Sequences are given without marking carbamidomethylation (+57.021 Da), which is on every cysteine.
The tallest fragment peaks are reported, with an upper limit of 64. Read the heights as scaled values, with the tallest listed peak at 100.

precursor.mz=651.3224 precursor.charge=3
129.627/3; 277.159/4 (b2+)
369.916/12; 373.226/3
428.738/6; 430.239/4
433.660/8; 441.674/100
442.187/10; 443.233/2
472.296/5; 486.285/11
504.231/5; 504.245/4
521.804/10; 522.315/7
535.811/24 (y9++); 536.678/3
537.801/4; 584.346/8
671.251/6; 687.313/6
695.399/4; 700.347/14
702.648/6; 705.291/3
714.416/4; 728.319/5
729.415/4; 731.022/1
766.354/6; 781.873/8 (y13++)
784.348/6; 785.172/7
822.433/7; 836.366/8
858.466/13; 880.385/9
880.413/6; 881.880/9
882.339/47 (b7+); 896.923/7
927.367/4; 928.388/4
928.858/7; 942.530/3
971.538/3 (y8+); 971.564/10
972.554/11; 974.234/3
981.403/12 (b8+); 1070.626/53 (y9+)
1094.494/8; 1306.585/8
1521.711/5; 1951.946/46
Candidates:
1. YLLDCGCVFVGHDLRK [probable, 90%]
Precursor mass error: +0.5 ppm; Intensity explained: 25%; Bonds covered: 4 of 15; Species: Chlamydomonas reinhardtii

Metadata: Organism of origin: Chlamydomonas reinhardtii. Conditions of this sample: material: purified mitochondria; extract: immunoprecipitation eluate. Protein cleavage by trypsin. Analysis was carried out on Q Exactive.